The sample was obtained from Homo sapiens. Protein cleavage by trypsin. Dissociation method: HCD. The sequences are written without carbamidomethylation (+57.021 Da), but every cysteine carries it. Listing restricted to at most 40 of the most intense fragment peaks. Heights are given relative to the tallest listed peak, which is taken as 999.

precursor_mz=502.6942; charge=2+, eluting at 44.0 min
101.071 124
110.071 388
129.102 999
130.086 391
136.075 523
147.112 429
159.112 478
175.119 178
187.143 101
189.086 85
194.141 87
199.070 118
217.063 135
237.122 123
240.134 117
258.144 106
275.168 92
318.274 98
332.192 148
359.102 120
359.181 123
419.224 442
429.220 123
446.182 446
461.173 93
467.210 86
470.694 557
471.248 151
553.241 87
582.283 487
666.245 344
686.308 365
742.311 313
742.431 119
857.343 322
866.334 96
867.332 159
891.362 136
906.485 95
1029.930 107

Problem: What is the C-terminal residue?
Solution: Residue: lysine (K).

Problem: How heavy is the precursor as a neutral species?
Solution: 1003.374 Da = 2 × (m/z − 1.00728).

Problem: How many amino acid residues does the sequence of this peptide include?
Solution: It has 8 residues.

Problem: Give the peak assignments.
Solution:
129.102: y(1)-H2O
470.694: p-CH4SO^2
136.075: immonium Y
582.283: y(5)
419.224: y(4)
147.112: y(1)
130.086: y(1)-NH3
857.343: y(7)
742.311: y(6)
332.192: y(3)
101.071: immonium Q
359.102: b(3)-CH4SO
199.070: b(2)-CH4SO
258.144: y(2)-NH3
275.168: y(2)

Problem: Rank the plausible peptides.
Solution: M[+15.9949]DCYSGQK (prob. 99%)

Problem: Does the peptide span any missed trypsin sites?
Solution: Zero.

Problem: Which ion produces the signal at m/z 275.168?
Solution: m/z 275.168 is assigned as y(2), that is, the last 2 residues (QK), charge 1+.

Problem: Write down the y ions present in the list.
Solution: y1, y2, y3, y4, y5, y6 and y7.

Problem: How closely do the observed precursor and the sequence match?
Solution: Computed m/z 502.6942, giving -0.1 ppm error.